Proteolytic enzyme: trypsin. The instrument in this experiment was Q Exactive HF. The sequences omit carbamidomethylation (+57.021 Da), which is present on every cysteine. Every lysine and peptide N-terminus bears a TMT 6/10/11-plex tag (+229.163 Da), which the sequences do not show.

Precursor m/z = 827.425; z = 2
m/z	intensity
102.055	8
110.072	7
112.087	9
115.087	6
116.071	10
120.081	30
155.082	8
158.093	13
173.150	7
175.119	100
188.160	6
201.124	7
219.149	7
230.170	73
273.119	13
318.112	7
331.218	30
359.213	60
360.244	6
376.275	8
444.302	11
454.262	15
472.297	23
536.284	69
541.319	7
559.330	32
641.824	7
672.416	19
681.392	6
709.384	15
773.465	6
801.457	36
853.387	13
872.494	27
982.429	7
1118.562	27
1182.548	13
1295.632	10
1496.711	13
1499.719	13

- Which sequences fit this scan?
  1) EISLEAMDFVDR [very high, 99%]

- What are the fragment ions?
  y1 175.119; intact tag 230.170; y4 536.284; b1 359.213; b5 801.457; b3 559.330; imm. F 120.081; a1 331.218; b8 1118.562; b6 872.494; b2 472.297; b4 672.416; y1-17 158.093; y7 853.387; y10 1182.548; y2-17 273.119; a2 444.302; y11 1295.632; imm. R-17 112.087; imm. E 102.055; b3-18 541.319; int(IS) 201.124; y8 982.429; int(AMD) 318.112; a5 773.465

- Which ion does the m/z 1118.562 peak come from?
  m/z 1118.562 represents b8, namely the first 8 residues (EISLEAMD), charge 1+.